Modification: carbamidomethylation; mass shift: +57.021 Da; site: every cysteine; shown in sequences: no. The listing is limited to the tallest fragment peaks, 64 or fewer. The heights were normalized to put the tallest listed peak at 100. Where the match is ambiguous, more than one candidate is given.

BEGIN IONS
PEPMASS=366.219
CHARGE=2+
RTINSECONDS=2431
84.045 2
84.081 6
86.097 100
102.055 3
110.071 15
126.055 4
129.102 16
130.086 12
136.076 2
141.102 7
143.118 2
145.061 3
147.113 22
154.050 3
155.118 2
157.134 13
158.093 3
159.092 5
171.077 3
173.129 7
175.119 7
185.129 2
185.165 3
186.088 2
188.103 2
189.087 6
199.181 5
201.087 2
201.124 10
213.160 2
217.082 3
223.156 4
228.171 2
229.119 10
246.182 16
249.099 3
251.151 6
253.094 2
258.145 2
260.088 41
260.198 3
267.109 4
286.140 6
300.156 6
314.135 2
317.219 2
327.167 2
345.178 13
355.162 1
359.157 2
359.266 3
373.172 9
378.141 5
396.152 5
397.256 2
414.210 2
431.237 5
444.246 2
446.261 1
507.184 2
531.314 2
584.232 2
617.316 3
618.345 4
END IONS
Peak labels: imm. K-NH3 at 84.081, imm. L/I at 86.097, y(1)-H2O at 129.102, y(1)-NH3 at 130.086, internal SG at 145.061, y(1) at 147.113, a(2) at 173.129, internal IV-CO at 185.165, b(2) at 201.124, internal IV at 213.160, y(2)-H2O at 228.171, internal DI at 229.119, y(2) at 246.182, b(3) at 258.145, internal SGD at 260.088, internal GDI at 286.140, a(4) at 345.178, b(4)-H2O at 355.162, y(3) at 359.266, b(4) at 373.172, y(5) at 531.314, y(6) at 618.345
Peptide matches:
1. LSGDIVK: leaning, 80%
Precursor neutral mass: 730.423 Da

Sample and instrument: In terms of species, the sample is from Fusobacterium nucleatum subsp. nucleatum ATCC 23726. Conditions of this sample: strain: ATCC 23726; material: cells; genome: NZ_CP028109.1. The protein sample was treated with trypsin for digestion. Measured on Orbitrap Fusion (HCD).